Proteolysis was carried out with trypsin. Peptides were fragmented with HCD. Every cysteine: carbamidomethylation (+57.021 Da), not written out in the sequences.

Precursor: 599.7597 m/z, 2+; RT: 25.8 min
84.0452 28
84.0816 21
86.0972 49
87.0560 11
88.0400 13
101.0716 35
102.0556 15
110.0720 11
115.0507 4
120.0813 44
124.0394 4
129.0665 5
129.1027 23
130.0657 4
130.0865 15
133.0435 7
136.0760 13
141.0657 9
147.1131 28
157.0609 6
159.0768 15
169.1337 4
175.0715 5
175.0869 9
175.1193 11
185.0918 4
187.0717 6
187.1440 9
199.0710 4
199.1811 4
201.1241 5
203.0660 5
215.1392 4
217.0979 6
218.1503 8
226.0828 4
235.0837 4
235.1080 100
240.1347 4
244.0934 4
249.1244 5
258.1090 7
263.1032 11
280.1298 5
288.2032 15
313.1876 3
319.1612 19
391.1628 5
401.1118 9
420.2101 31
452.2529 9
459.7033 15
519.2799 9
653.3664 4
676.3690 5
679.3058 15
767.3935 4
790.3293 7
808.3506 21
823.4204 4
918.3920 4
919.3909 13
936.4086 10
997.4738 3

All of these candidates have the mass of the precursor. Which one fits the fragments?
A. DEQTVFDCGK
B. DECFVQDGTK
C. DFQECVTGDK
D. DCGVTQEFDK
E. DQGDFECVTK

Option C, DFQECVTGDK. In terms of matched b and y ions, the counts are 1 for A, 2 for B, 9 for C, 1 for D and 2 for E.

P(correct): 99%
Fragment annotation: imm E-H2O (84.0452), imm K-NH3 (84.0816), a1 (88.0400), imm Q (101.0716), imm E (102.0556), imm F (120.0813), y1-H2O (129.1027), y1-NH3 (130.0865), imm C(cam) (133.0435), internal TG-H2O (141.0657), y1 (147.1131), internal TG (159.0768), internal VT (201.1241), a2 (235.1080), internal QE (258.1090), b2 (263.1032), y3 (319.1612), b3 (391.1628), y4 (420.2101), y8-H2O^2 (459.7033), y5 (519.2799), y6 (679.3058), y7 (808.3506), y8-H2O (918.3920), y8-NH3 (919.3909), y8 (936.4086)